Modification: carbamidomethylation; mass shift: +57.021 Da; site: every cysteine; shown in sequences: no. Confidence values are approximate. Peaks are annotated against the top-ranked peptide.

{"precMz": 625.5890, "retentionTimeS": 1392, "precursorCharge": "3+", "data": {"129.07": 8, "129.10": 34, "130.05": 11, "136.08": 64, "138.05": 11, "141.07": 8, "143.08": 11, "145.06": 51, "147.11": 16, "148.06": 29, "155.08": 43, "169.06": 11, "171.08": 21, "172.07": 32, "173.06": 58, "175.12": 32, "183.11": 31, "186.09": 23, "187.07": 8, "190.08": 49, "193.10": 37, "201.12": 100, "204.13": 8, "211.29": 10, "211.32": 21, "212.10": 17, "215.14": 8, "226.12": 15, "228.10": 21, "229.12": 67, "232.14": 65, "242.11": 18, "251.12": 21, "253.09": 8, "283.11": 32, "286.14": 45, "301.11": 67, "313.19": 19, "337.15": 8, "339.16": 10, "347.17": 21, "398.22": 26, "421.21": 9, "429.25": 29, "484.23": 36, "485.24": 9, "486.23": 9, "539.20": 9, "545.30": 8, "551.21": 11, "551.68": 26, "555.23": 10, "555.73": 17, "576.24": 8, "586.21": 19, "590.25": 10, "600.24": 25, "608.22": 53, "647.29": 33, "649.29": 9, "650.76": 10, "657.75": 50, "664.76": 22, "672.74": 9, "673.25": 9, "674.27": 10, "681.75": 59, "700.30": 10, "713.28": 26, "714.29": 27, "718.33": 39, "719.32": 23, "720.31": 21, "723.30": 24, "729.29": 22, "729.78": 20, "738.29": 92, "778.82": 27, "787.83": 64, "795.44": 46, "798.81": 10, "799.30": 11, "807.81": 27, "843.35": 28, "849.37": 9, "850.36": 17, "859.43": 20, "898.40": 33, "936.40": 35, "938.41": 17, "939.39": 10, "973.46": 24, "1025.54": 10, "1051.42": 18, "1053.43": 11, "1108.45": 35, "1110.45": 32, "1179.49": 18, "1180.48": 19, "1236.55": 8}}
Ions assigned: 148.06 [y1+]; 681.75 [y11++]; 738.29 [y12++]; 787.83 [y13++]; 173.06 [b2+]; 301.11 [b3+]; 1110.45 [b10+]; 807.81 [b14++]; 130.05 [y1-H2O+]; 729.29 [y12-H2O++]; 729.78 [y12-NH3++]; 778.82 [y13-H2O++]; 843.35 [y14-NH3++]; 283.11 [b3-H2O+]; 798.81 [b14-H2O++]; 799.30 [b14-NH3++]; 145.06 [a2+]
Possible peptides:
  DGQVINETSQHHDDLE and a potassium ion in place of a proton (+37.956 Da), position not fixed by the fragments, 0.40

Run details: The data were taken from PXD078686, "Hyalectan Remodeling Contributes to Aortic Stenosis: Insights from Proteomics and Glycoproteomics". Material from Homo sapiens was analysed. Conditions of this sample: material: aortic valve leaflet; extract: 4 M guanidine hydrochloride extract (core matrisome), deglycosylated. Proteolysis: trypsin. Setup: Q Exactive HF, HCD.